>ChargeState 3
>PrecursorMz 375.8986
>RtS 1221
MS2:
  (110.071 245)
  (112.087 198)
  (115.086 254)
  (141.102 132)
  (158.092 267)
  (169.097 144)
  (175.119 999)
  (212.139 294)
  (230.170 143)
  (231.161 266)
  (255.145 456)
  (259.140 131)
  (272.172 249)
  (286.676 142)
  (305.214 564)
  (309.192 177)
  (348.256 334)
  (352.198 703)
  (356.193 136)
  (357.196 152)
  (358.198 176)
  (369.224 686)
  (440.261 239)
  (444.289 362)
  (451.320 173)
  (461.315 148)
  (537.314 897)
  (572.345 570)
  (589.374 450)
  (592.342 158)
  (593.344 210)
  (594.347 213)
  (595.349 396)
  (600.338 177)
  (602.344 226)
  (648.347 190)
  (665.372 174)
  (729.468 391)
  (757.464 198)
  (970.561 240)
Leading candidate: [TMTpro]-RQPAPPR
Probability correct: 99%
Modified residues: a TMTpro tag on the N-terminus
Bonds covered: 6 of 6
Species: Mus musculus
Neutral mass: 1124.674 Da
Order taken from the database: none
Fragment ions: 175.119 y1, 537.314 y5, 352.198 y3-NH3, 369.224 y3, 572.345 b2-NH3, 305.214 cleaved tag, 255.145 y2-NH3, 589.374 b2, 729.468 a4, 158.092 y1-NH3, 231.161 b1++, 272.172 y2, 440.261 y4, 112.087 immonium R-NH3, 757.464 b4, 648.347 y6-NH3, 665.372 y6, 461.315 b1, 169.097 internal PA, 286.676 b2-NH3++, 141.102 internal PA-CO

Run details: Organism(s): Mus musculus. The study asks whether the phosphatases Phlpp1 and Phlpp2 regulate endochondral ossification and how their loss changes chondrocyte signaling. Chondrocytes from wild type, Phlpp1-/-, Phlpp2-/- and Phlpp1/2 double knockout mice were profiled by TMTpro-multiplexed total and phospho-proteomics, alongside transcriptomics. Protease for the digest: trypsin. Acquisition was done on Orbitrap Fusion Lumos.